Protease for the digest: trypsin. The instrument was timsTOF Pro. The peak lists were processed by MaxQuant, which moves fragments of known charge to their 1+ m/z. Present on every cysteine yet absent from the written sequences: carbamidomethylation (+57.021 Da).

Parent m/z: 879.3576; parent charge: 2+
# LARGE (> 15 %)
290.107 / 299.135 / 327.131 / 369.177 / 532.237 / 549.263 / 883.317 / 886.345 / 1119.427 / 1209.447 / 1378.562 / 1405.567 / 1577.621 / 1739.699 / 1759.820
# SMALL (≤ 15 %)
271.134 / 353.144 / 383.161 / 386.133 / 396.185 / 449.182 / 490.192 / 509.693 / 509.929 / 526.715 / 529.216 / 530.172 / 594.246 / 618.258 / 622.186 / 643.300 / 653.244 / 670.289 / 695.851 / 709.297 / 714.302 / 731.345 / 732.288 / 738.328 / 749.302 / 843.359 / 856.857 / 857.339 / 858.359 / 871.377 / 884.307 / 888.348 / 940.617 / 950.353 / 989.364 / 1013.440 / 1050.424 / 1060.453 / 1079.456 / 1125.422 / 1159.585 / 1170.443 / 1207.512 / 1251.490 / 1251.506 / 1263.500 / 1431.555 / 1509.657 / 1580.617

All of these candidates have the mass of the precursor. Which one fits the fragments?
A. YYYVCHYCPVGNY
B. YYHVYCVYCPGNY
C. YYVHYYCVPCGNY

The answer is A.

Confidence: confident
Peak identities: 299.135 a2+, 327.131 b2+, 353.144 y3+, 490.192 b3+, 532.237 y5-NH3+, 549.263 y5+, 709.297 y6+, 749.302 b5+, 858.359 a6+, 886.345 b6+, 1209.447 b8+, 1251.490 y10-NH3+, 1405.567 b10+, 1431.555 y11+, 1577.621 y12-NH3+